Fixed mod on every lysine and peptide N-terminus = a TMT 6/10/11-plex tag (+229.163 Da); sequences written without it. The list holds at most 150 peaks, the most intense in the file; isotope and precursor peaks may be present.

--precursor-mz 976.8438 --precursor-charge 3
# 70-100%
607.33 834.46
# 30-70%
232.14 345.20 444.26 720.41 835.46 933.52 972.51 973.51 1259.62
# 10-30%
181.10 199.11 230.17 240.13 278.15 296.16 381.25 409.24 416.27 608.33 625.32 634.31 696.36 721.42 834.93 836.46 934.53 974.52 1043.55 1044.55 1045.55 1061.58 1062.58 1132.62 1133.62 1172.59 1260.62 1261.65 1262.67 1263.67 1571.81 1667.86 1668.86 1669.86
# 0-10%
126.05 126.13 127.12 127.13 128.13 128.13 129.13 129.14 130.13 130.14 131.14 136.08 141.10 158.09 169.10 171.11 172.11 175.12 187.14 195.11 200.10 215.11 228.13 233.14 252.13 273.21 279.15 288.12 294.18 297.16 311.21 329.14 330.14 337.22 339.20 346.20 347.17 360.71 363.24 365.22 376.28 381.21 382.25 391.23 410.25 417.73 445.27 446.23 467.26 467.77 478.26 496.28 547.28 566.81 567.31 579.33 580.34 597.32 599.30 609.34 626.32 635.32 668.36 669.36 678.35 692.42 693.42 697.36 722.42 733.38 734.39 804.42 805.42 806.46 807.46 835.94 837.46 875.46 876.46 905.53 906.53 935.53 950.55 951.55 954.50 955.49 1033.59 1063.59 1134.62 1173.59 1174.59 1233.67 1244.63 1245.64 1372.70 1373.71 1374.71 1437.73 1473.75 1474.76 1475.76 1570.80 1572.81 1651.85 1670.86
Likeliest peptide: DVYLNVQAEPPTISEAPAAVSTVDGR
Confidence: 99%
Molecular formula: C125[13C]4H207N32[15N]O44
Calculated monoisotopic mass: 2927.5079 Da
Mass error: +0.6 ppm
Share of listed intensity explained: 90%
Backbone bonds with an ion: 25 of 25
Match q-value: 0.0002
Precursor neutral mass: 2927.510 Da
Order not shown by the fragments: none
Peak annotations: tag reporter 126.13 | tag reporter 127.12 | tag reporter 127.13 | tag reporter 128.13 | tag reporter 128.13 | tag reporter 129.13 | tag reporter 129.14 | tag reporter 130.13 | tag reporter 130.14 | tag reporter 131.14 | Y immonium 136.08 | int(AP-CO) 141.10 | y(1)-NH3 158.09 | int(AP) 169.10 | int(AV) 171.11 | int(QA-CO) 172.11 | y(1) 175.12 | int(PT-H2O) 181.10 | int(PP) 195.11 | int(PT) 199.11 | int(QA) 200.10 | y(2)-NH3 215.11 | int(LN) 228.13 | intact tag 230.17 | y(2) 232.14 | y(2) M+1 233.14 | int(APA) 240.13 | int(PPT-H2O) 278.15 | int(PPT-H2O) M+1 279.15 | int(SEA) 288.12 | int(PPT) 296.16 | int(PPT) M+1 297.16 | int(QAE) 329.14 | y(3)-NH3 330.14 | int(PAAV) 339.20 | b(1) 345.20 | b(1) M+1 346.20 | y(3) 347.17 | int(PPTI) 409.24 | int(PPTI) M+1 410.25 | a(2) 416.27 | b(2) 444.26 | b(2) M+1 445.27 | y(4) 446.23 | int(PPTIS) 496.28 | y(5) 547.28 | a(3) 579.33 | a(3) M+1 580.34 | int(PTISEA) 599.30 | b(3) 607.33 | b(3) M+1 608.33 | b(3) M+2 609.34 | int(PPTISE) 625.32 | int(PPTISE) M+1 626.32 | y(6) 634.31 | y(6) M+1 635.32 | y(14)-NH3++ 678.35 | a(4) 692.42 | a(4) M+1 693.42 | b(4) 720.41 | b(4) M+1 721.42 | b(4) M+2 722.42 | y(7) 733.38 | y(7) M+1 734.39 | y(8) 804.42 | y(8) M+1 805.42 | a(5) 806.46 | a(5) M+1 807.46 | b(5) 834.46 | b(5) M+1 835.46 | b(5) M+2 836.46 | b(5) M+3 837.46 | y(9) 875.46 | y(9) M+1 876.46 | a(6) 905.53 | a(6) M+1 906.53 | b(6) 933.52 | b(6) M+1 934.53 | b(6) M+2 935.53 | y(10)-H2O 954.50 | y(10)-NH3 955.49 | y(10) 972.51 | y(10) M+1 973.51 | y(10) M+2 974.52 | a(7) 1033.59 | y(11) 1043.55 | y(11) M+1 1044.55 | y(11) M+2 1045.55 | b(7) 1061.58 | b(7) M+1 1062.58 | b(7) M+2 1063.59 | b(8) 1132.62 | b(8) M+1 1133.62 | b(8) M+2 1134.62 | y(12) 1172.59 | y(12) M+1 1173.59 | y(12) M+2 1174.59 | a(9) 1233.67 | b(9)-NH3 1244.63 | b(9)-NH3 M+1 1245.64 | y(13) 1259.62 | y(13) M+1 1260.62 | b(9) 1261.65 | b(9) M+1 1262.67 | b(9) M+2 1263.67 | y(14) 1372.70 | y(14) M+1 1373.71 | y(14) M+2 1374.71 | y(15) 1473.75 | y(15) M+1 1474.76 | y(15) M+2 1475.76 | y(16) 1570.80 | y(16) M+1 1571.81 | y(16) M+2 1572.81 | y(17) 1667.86 | y(17) M+1 1668.86 | y(17) M+2 1669.86 | y(17) M+3 1670.86

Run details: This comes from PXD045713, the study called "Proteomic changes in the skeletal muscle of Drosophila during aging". Sample origin: Drosophila melanogaster. Sample conditions: run type: fraction series; strain: w1118; material: thorax (skeletal muscle), male; mixed conditions: age 1 week and 8 weeks; fraction: 9. For digestion, trypsin was used. Instrument used: Orbitrap Fusion. Fragmentation used: HCD.